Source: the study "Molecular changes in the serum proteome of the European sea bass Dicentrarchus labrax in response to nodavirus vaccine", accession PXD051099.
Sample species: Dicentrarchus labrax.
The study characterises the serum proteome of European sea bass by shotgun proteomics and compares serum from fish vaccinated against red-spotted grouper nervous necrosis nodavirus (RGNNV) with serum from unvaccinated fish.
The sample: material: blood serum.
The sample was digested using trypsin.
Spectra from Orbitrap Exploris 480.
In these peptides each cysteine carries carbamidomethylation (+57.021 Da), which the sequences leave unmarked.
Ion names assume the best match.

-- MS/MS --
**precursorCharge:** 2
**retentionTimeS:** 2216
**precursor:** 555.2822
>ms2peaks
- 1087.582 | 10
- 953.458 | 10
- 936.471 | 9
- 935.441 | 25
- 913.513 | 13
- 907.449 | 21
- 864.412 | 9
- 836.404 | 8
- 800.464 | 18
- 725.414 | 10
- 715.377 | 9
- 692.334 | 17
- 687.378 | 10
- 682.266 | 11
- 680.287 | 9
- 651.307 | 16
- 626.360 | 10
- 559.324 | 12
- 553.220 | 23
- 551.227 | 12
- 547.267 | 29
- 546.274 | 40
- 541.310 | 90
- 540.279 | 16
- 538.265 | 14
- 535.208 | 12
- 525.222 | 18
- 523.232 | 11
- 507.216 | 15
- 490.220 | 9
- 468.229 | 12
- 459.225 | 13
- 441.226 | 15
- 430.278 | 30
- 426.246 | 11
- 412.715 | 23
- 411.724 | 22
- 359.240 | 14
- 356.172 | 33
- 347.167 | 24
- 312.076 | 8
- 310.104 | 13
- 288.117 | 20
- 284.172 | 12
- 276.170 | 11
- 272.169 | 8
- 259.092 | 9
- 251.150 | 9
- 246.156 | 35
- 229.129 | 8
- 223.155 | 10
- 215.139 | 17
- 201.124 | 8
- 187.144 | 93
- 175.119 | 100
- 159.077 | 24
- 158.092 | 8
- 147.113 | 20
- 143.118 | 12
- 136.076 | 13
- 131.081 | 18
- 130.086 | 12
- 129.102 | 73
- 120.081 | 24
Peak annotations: y1 = 175.119, y5-H2O = 541.310, p-H2O 2+ = 546.274, y2 = 246.156, y4 = 430.278, b10 = 935.441, b2 = 159.077, a10 = 907.449, a2 = 131.081, y8 = 800.464, y3 = 359.240, b3 = 310.104, y5 = 559.324, y7 = 687.378, b7 = 680.287, b9 = 864.412, y2-NH3 = 229.129, y1-NH3 = 158.092
Suggested sequence: SAEIGAEALAR with a sodium ion in place of a proton (+21.982 Da); the site is not settled
Chance of being right: 90%
Organism: Dicentrarchus labrax